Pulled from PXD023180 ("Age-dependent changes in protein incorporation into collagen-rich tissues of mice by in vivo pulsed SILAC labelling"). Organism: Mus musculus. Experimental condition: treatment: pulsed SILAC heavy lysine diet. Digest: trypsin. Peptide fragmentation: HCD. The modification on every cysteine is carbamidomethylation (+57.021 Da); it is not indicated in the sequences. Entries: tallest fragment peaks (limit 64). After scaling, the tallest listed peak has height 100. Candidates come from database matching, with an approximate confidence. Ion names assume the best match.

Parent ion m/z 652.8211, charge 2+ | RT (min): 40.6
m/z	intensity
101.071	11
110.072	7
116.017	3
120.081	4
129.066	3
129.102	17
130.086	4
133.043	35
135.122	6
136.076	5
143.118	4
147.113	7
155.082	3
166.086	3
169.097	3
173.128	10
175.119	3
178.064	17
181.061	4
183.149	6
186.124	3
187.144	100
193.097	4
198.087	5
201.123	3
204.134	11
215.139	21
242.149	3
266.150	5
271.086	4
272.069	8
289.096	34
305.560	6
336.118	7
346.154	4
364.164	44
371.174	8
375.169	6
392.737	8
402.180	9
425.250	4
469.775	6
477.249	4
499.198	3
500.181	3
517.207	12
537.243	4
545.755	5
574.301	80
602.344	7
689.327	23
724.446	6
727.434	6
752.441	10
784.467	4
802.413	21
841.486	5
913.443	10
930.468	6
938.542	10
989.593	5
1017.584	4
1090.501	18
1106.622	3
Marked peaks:
mz,ion
101.071,Q immonium
129.102,y(1)-H2O
130.086,y(1)-NH3
133.043,C(cam) immonium
147.113,y(1)
186.124,y(2)-H2O
187.144,a(2)
204.134,y(2)
215.139,b(2)
242.149,internal-QL
289.096,internal-CQ
346.154,y(3)-H2O
364.164,y(3)
371.174,internal-PIC
375.169,b(3)
402.180,internal-ICQ
477.249,y(4)
517.207,internal-CQLD
537.243,y(9)-NH3^2
545.755,y(9)^2
574.301,y(5)
689.327,y(6)
802.413,y(7)
913.443,y(8)-NH3
930.468,y(8)
1090.501,y(9)
Peptide: TICQLDPICGK
Probability: 0.99
Elemental formula: C54H93N15O18S2; Error: +0.9 ppm; Explained intensity: 71%; Protein: Fibrillin-1 (Fbn1, Q61554); Position in protein: 890-900; Protein's organism: Mus musculus; Residues the ladder does not order: T1-I2